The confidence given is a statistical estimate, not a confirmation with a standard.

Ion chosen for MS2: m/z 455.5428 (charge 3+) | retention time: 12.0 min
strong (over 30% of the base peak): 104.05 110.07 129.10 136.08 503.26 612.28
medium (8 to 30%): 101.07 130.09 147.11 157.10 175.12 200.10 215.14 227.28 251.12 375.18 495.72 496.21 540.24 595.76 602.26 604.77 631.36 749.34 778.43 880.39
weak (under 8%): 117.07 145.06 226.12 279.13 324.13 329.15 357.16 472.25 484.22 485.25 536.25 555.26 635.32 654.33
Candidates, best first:
  [+43.0058]-IEAQMHGGGHER (90%)
Modified residues: carbamylation on the N-terminus | Formula: C54H85N21O19S | Error: +1.1 ppm | Share of listed intensity explained: 63% | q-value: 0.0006 | Residues the ladder does not order: A3-Q4, G8-E11
Marked peaks:
101.07	Imm-Q
104.05	Imm-M
110.07	Imm-H
129.10	a1
157.10	b1
175.12	y1
200.10	internal AQ
324.13	internal GHE
329.15	internal EAQ
375.18	y7^2
495.72	y9-18^2
496.21	y9-17^2
540.24	y10^2
555.26	y5
595.76	b11^2
604.77	y11^2
612.28	y6
749.34	y7
880.39	y8

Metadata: Protease used: trypsin. Fragmentation | HCD.